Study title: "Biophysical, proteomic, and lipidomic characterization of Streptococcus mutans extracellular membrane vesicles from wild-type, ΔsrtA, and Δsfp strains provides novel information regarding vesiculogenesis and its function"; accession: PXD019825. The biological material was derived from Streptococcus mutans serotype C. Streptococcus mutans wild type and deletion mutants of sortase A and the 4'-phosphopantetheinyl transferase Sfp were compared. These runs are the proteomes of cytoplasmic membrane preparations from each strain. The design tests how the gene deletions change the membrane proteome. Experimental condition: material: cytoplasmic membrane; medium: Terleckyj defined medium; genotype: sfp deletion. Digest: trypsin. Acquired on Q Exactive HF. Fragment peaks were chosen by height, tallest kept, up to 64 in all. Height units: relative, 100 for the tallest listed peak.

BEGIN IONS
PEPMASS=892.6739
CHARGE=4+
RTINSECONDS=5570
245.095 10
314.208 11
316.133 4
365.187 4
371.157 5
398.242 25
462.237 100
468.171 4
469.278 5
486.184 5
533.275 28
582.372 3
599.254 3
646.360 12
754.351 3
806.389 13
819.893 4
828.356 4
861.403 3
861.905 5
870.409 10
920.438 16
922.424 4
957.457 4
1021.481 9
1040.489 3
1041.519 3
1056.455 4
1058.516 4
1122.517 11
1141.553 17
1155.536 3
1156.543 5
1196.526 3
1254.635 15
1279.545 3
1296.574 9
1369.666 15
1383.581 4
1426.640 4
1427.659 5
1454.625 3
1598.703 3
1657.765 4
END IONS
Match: TIVFNTNHDVLDGTETVISGASC(+71.04)TTNC(+57.02)LAPM(+15.99)AK 90%
PTMs: propionamide on C23, carbamidomethylation on C27 and oxidation on M31 | Monoisotopic mass: 3566.6691 Da | Explained intensity: 81% | Bonds covered: 16 of 32 | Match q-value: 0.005 | From protein: Glyceraldehyde-3-phosphate dehydrogenase (gapC, Q8DVV3) | Precursor neutral mass: 3566.666 Da | Order not shown by the fragments: T1-V3, F4-V10, G13-I18, S19-G20, M31-K33
Marked peaks:
245.095 int(PM(+15.99))
314.208 b3
316.133 int(APM(+15.99))
365.187 y3
398.242 y4-CH4SO
462.237 y4
469.278 y5-CH4SO
533.275 y5
646.360 y6
806.389 y7
819.893 b15-H2O(2+)
870.409 b16-H2O(2+)
920.438 y8
1021.481 y9
1122.517 y10
1141.553 b10
1254.635 b11
1279.545 y11-NH3
1296.574 y11
1369.666 b12
1383.581 y12
1454.625 y13
1598.703 y15